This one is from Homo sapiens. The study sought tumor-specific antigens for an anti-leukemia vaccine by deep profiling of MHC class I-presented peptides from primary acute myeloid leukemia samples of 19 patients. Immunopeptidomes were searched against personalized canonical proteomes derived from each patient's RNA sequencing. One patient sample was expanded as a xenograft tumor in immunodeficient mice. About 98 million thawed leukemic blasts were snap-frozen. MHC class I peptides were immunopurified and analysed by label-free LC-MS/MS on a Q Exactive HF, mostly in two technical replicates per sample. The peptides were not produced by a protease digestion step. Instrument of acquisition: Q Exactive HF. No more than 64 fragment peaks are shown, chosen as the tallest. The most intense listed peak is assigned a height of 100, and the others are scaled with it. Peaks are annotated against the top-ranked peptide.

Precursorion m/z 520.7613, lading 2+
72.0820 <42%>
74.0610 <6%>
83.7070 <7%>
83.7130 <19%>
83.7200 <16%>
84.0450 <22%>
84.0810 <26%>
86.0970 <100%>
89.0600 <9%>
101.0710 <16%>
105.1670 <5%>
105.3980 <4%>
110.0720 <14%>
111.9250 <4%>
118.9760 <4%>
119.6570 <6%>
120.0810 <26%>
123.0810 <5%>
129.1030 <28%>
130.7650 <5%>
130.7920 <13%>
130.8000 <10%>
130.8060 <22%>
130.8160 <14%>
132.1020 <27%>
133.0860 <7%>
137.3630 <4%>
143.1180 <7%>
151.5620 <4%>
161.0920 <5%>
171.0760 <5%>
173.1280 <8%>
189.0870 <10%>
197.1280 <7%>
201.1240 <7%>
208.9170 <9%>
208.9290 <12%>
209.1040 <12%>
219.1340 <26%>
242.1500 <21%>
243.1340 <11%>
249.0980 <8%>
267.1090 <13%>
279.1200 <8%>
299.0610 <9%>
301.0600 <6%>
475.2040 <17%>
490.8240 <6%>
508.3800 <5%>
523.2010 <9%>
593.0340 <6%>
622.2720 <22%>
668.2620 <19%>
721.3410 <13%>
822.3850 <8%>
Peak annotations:
- 72.08: immonium V
- 74.06: immonium T
- 84.05: immonium E-H2O
- 86.10: immonium L/I
- 110.07: immonium H
- 120.08: immonium F
- 132.10: y1
- 161.09: internal-TS-CO
- 171.08: internal-TS-H2O
- 189.09: internal-TS
- 201.12: y2-H2O
- 209.10: b2
- 219.13: y2
- 249.10: internal-HE-H2O
- 267.11: internal-HE
- 475.20: b4
- 622.27: b5
- 721.34: b6
- 822.39: b7
Peptide: AHEHFVTSL, 99%
PTMs: none | Calculated monoisotopic mass: 1039.5087 Da | Error: -0.6 ppm | Explained intensity: 51% | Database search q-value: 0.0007 | Protein match: Platelet-activating factor acetylhydrolase IB subunit beta (PAFAH1B1, P43034) | Precursor neutral mass: 1039.508 Da